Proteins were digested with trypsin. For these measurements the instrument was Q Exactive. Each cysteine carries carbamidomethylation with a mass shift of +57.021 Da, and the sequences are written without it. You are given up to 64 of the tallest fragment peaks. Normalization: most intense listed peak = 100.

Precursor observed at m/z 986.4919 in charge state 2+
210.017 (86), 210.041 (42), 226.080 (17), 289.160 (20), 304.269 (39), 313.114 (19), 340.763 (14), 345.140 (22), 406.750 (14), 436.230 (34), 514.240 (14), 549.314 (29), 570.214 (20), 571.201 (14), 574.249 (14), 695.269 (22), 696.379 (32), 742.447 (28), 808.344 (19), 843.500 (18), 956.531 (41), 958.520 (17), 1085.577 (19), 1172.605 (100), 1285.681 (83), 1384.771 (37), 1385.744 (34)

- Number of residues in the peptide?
  The peptide is 17 residues long.

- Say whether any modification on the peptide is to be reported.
  None to report.

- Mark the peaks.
  y3 +GGR (289.160); y4 +F (436.230); y5 +I (549.314); y6 +F (696.379); y8 +FL (956.531); y9 +E (1085.577); y10 +S (1172.605); y11 +L (1285.681); y12 +V (1384.771); b2-H2O (226.080); b3-H2O (313.114); b5-H2O (570.214); b5-NH3 (571.201); int SQE (345.140)

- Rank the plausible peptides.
  ENSQEVLSEFLFIFGGR 99%

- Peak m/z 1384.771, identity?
  At m/z 1384.771 the ion is y12, which denotes the last 12 residues (VLSEFLFIFGGR), charge 1+.

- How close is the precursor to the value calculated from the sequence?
  Compared with the calculated m/z (986.4942), the error amounts to -2.3 ppm.

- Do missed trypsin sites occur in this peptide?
  Missed cleavages: none.

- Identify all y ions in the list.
  y3, y4, y5, y6, y8, y9, y10, y11 and y12.